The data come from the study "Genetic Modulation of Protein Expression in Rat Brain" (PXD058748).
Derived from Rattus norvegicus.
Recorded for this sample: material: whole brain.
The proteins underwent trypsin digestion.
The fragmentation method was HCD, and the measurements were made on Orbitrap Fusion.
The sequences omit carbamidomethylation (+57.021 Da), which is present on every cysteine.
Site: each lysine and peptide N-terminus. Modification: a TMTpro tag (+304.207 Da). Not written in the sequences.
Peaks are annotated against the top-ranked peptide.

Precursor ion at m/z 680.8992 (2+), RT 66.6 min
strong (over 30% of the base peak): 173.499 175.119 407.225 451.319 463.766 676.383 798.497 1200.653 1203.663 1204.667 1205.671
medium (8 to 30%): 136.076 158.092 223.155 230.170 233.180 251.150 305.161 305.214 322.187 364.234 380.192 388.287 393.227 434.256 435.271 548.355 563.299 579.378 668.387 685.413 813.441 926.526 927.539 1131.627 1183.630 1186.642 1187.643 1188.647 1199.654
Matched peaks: y1 at 175.119, y2 at 322.187, y3 at 435.271, y4 at 548.355, y5 at 685.413, y6 at 798.497, y7 at 927.539, b1 at 434.256, b2 at 563.299, b3 at 676.383, b4 at 813.441, b4^2 at 407.225, b5 at 926.526, b5^2 at 463.766, y1-NH3 at 158.092, y2-NH3 at 305.161, y5-NH3 at 668.387, internal LH-CO at 223.155, internal LH at 251.150, internal LHL at 364.234, internal ELH at 380.192, tag ion at 305.214
Assignment: EELHLIFR [firm]
Formula: C57[13C]7H102N14[15N]2O16
Theoretical neutral mass: 1359.7835 Da
Mass error: +0.2 ppm
Bonds covered: 7 of 7
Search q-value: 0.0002
Protein: Cyclin-dependent kinase 18 (Cdk18, O35832)
Residues: 325-332
Organism: Rattus norvegicus
Neutral mass: 1359.784 Da